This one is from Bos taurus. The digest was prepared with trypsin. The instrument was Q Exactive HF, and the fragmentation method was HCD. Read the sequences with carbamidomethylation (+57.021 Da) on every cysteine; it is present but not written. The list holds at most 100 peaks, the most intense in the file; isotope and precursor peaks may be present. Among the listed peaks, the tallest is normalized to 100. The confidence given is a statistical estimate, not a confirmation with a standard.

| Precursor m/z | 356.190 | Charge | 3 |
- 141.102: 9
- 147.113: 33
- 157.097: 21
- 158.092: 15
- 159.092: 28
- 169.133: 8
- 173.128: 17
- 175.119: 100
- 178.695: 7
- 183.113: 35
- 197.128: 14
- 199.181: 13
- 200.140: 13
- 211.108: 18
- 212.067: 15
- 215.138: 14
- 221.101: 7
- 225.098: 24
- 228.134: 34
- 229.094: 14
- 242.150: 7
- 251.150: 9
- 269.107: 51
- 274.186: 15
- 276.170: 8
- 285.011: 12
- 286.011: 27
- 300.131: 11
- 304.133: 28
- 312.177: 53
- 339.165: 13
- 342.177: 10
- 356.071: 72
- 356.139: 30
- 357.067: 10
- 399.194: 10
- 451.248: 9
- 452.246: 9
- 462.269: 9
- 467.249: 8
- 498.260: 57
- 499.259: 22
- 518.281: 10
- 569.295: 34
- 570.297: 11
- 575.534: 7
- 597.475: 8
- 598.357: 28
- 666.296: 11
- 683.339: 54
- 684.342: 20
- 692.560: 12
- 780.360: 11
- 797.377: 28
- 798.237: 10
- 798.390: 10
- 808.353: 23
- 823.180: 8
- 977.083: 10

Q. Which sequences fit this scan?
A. GVLNNAWHR
Match confidence: very strong, 99%
Runners-up: none

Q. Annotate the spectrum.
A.
175.119: y1
498.260: b5
683.339: y5
312.177: y2
228.134: internal-LN
159.092: W immonium
797.377: y6
499.259: b5 iso1
157.097: b2
684.342: y5 iso1
158.092: y1-17
229.094: internal-NN
200.140: internal-LN-28
780.360: y6-17
300.131: internal-NNA
399.194: y6(2+)
342.177: y5(2+)